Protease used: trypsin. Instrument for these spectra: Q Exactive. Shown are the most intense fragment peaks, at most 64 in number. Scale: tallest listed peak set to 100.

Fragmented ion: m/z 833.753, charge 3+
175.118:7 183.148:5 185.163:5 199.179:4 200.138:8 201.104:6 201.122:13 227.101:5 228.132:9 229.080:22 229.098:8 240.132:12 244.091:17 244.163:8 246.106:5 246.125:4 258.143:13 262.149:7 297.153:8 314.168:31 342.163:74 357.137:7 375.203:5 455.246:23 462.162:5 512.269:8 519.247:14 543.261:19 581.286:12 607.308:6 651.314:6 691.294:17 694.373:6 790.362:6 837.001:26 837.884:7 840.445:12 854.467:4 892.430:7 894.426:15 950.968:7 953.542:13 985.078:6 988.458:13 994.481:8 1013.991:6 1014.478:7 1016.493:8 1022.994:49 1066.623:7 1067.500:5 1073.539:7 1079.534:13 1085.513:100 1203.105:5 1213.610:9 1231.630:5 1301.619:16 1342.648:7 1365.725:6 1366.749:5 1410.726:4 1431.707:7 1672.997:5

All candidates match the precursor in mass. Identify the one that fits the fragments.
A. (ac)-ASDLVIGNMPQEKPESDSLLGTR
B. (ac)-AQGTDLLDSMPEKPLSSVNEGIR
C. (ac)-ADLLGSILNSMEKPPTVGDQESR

C - (ac)-ADLLGSILNSMEKPPTVGDQESR. Matched fragment ions of the b and y series: 1 for A, 1 for B and 21 for C.

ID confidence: very strong
Assigned peaks: 175.118 = y1, 200.138 = LN-CO internal, 201.122 = SI internal, 228.132 = LN internal, 229.080 = b2, 240.132 = EK-H2O internal, 244.091 = DQ internal, 258.143 = EK internal, 262.149 = y2, 314.168 = a3, 342.163 = b3, 455.246 = b4, 462.162 = NSME internal, 512.269 = b5, 519.247 = y4, 543.261 = y10++, 581.286 = b6-H2O, 607.308 = y11++, 691.294 = y6, 694.373 = b7-H2O, 790.362 = y7, 837.884 = y15++, 894.426 = y16++, 950.968 = y17++, 988.458 = y9, 994.481 = y18++, 1013.991 = y19-H2O++, 1014.478 = y19-NH3++, 1022.994 = y19++, 1067.500 = y10-H2O, 1079.534 = y20++, 1085.513 = y10, 1213.610 = y11, 1342.648 = y12
Probable co-eluting peptide: DLGALRDIVINANPAQPPLSLLVLHSLLSQR [z=4] - 854.467 = b8, 953.542 = y8, 1066.623 = b10, 1672.997 = y15